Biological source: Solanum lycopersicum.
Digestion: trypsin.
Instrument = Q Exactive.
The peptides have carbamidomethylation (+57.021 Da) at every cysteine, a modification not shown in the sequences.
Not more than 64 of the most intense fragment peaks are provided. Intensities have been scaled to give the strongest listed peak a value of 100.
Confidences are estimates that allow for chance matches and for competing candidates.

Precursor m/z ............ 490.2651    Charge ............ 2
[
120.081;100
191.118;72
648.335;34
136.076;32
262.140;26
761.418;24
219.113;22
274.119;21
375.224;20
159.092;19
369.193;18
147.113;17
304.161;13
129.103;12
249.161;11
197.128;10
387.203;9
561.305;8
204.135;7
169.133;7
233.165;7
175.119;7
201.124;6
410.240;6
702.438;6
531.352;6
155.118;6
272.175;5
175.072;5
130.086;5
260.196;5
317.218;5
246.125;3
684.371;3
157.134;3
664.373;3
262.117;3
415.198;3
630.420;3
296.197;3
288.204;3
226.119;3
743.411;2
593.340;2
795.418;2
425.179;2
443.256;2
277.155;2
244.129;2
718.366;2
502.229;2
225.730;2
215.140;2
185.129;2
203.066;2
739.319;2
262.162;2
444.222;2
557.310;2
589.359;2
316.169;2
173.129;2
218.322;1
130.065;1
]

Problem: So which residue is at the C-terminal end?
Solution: Lysine, written K.

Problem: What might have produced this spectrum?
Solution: AFISWIDK [99%]

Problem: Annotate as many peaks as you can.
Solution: imm. F (120.081), a2 (191.118), y5 (648.335), y2 (262.140), y6 (761.418), b2 (219.113), int SW (274.119), y3 (375.224), imm. W (159.092), int ISW-H2O (369.193), y1 (147.113), y1-H2O (129.103), int ISW (387.203), y4 (561.305), int IS (201.124), y1-NH3 (130.086), int SW-CO (246.125), int WID (415.198), y6-H2O (743.411), y2-H2O (244.129), int SWID (502.229), int IS-CO (173.129)

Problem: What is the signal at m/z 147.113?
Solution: The ion observed at m/z 147.113 is y1. It represents the last residue (K), charge 1+.

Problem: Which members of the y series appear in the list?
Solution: y1, y2, y3, y4, y5 and y6.

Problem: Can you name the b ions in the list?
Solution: b2.